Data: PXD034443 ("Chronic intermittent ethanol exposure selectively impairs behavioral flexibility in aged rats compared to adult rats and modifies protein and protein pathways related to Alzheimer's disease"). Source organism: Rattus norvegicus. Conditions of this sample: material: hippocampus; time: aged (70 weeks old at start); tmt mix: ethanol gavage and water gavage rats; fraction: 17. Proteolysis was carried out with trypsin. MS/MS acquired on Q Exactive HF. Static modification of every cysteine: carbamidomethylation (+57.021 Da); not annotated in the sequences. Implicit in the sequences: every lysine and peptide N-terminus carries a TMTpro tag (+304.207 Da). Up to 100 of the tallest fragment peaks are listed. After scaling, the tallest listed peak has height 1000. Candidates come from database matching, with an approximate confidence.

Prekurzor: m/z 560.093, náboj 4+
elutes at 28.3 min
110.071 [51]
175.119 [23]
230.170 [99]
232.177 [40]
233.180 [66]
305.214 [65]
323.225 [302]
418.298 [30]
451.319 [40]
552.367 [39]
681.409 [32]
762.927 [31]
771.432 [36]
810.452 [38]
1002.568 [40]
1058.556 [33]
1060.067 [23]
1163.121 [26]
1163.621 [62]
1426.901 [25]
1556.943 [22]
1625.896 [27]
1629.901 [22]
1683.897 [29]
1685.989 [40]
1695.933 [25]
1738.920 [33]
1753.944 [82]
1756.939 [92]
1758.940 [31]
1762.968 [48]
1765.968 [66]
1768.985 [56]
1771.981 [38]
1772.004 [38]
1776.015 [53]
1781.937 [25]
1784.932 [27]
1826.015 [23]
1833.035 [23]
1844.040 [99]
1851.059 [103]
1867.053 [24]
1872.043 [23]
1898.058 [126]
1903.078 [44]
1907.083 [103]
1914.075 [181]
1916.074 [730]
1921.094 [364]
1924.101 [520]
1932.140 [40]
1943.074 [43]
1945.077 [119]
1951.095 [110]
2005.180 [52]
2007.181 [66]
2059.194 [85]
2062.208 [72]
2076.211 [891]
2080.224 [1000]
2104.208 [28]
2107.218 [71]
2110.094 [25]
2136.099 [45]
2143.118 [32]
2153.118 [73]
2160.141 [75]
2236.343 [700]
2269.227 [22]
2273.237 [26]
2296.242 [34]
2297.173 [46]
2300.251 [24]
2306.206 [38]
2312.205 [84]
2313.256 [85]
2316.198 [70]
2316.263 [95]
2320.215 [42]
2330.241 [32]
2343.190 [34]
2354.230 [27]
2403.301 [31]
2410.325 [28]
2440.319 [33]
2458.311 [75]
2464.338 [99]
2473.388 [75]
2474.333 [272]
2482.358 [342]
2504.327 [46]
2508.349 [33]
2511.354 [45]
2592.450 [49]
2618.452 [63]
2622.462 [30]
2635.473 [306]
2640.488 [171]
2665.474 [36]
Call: KEKEEETK (confidence 90%)
Intensity explained: 3%
Protein: WASH complex subunit 4 (Washc4, D4A7I6)
Protein positions: 1148-1155
Species: Rattus norvegicus
Observed mass: 2236.343 Da
Order not fixed by the main ion series: K1-E4
Fragment assignments: 305.214 whole tag, 451.319 y1, 552.367 y2, 681.409 y3, 810.452 y4, 1556.943 b5, 1685.989 b6